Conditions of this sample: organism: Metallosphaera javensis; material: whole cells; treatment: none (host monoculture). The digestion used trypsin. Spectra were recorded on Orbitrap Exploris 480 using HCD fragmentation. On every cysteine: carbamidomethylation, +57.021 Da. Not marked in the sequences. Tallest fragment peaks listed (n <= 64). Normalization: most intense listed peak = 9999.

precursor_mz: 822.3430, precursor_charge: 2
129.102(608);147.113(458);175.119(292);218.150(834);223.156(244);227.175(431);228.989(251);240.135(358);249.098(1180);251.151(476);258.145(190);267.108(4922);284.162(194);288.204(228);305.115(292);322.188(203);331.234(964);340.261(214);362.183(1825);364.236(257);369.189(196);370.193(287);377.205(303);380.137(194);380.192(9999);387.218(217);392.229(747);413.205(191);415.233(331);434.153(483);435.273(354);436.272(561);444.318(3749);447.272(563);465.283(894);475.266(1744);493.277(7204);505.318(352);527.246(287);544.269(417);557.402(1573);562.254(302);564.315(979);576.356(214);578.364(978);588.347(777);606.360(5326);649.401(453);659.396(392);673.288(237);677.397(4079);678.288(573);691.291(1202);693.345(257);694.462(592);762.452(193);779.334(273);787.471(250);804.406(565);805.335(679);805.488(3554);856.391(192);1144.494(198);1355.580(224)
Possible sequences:
- SSNPNCQYCGVTEK: tentative, 40%
Precursor neutral mass: 1642.671 Da
Labelled peaks: 147.11 y1, 377.21 y3, 856.39 y7, 1144.49 y9, 1355.58 y11, 678.29 y11^2, 129.10 y1-H2O, 258.15 y2-H2O